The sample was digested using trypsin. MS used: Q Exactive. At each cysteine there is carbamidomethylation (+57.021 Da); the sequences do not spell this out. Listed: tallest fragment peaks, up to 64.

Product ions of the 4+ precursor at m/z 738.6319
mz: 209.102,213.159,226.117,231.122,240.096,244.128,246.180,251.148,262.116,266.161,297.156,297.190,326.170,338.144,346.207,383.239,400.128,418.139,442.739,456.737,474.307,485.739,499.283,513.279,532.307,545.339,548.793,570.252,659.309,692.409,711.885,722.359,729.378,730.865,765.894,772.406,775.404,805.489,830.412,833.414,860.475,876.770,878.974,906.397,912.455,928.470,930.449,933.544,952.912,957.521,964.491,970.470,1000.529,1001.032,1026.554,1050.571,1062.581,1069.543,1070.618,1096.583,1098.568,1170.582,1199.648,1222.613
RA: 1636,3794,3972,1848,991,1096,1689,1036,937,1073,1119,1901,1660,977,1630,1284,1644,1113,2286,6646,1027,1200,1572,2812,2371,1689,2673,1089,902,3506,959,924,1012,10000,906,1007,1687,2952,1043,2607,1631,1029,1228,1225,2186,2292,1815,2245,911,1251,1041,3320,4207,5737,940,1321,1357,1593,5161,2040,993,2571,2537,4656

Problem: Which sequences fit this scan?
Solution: GPAVAHELHLAPVEFNVTVHGETYHVK (0.99)

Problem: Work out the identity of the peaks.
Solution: 456.74: b9 2+, 226.12: b3, 970.47: y8, 513.28: b10 2+, 548.79: b11 2+, 833.41: y7, 1170.58: y10, 928.47: y16 2+, 912.46: b9, 1096.58: b11, 246.18: y2, 775.40: b8, 326.17: internal-PVE, 1069.54: y9, 383.24: y3, 485.74: y8 2+, 830.41: y14 2+, 338.14: internal-AHE, 765.89: y13 2+

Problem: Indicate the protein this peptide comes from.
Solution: Pyruvate carboxylase subunit B (pycB, A0A0K2G978), residues 499 to 525.